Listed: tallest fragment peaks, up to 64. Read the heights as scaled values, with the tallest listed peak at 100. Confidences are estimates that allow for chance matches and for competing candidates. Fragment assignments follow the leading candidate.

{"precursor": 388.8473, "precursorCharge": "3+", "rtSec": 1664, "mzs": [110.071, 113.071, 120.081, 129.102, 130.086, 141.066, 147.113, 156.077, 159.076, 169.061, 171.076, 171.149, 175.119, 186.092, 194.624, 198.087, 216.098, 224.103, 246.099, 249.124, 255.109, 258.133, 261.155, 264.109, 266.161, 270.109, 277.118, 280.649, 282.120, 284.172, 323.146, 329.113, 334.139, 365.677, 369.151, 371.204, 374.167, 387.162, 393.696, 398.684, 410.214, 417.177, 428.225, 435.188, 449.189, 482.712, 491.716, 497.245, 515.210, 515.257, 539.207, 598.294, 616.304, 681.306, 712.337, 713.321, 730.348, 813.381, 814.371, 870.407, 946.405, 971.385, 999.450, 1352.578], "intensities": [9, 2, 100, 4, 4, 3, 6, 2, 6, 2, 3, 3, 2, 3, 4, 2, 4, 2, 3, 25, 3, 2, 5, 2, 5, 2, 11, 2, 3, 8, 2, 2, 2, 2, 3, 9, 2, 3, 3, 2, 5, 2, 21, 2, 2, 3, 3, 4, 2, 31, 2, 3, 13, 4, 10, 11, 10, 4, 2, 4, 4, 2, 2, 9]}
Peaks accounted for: y1 = 147.11, y2 = 284.17, y3 = 371.20, y4 = 428.23, y5 = 515.26, y5^2 = 258.13, y6 = 616.30, y7 = 730.35, y7^2 = 365.68, b2 = 277.12, b3 = 334.14, b4 = 435.19, y1-H2O = 129.10, y1-NH3 = 130.09, y2-H2O = 266.16, y4-H2O = 410.21, y5-H2O = 497.25, y6-H2O = 598.29, y7-H2O = 712.34, y7-NH3 = 713.32, y8-H2O = 813.38, y8-NH3 = 814.37, y9-H2O = 870.41, y10-H2O = 999.45, b4-H2O = 417.18, a2 = 249.12, internal GT-H2O = 141.07, internal GT = 159.08, internal TN-H2O = 198.09, internal TN = 216.10, internal GSH-H2O = 264.11, internal GSH = 282.12, internal SGSH = 369.15, internal GTNT = 374.17, immonium H = 110.07, immonium F = 120.08
Possible peptides: {"FEGTNTSGSHK": 0.99}
Molecular formula: C48H73N15O19 | Error: -0.6 ppm | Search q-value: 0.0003 | Order taken from the database: F1-E2

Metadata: The proteins had been digested by trypsin. Instrument = Orbitrap Exploris 480.